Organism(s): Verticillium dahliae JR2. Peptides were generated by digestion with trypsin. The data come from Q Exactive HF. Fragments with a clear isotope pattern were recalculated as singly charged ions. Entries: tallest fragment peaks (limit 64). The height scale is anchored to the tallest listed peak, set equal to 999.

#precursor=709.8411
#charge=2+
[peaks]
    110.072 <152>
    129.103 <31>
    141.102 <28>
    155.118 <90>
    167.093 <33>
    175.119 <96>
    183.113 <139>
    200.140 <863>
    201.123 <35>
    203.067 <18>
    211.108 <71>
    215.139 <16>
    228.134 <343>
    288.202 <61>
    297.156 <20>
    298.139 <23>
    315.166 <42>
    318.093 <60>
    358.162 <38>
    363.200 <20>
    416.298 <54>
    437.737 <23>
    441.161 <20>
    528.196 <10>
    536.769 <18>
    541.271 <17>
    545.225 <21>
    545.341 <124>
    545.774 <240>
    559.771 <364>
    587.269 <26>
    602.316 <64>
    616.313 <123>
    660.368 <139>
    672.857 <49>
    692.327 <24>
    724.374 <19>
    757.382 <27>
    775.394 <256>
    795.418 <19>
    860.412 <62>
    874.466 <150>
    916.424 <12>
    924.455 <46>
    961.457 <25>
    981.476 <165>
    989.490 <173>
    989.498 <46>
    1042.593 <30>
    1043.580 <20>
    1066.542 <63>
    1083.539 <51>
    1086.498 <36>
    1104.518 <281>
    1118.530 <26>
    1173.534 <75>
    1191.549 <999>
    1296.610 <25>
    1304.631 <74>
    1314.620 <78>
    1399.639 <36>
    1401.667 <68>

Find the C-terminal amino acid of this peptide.
That is arginine (R).

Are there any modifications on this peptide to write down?
No modification to report.

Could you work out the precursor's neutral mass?
Neutral mass: 1417.668 Da; formula: (m/z − 1.00728) × 2.

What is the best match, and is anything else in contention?
NLSDDVDDEKLR
Chance of being right: 99%

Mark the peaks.
y1 175.119, internal LS-18 183.113, a2 200.140, internal LS 201.123, internal SD 203.067, b2-17 211.108, b2 228.134, y2 288.202, b3-18 297.156, b3-17 298.139, b3 315.166, internal SDD 318.093, y3 416.298, y7^2 437.737, b5-17 528.196, b5 545.225, y4 545.341, y10-18^2 587.269, y5 660.368, y6-18 757.382, y6 775.394, y7 874.466, y8 989.490, y9-18 1086.498, y9 1104.518, y10-18 1173.534, y10 1191.549, y11 1304.631

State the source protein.
Polyadenylate-binding protein (VDGE_01629, A0A444RXF7), residues 385 to 396; the same sequence is also encoded elsewhere (other genes: 1).

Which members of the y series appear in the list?
y1, y2, y3, y4, y5, y6, y7, y8, y9, y10 and y11.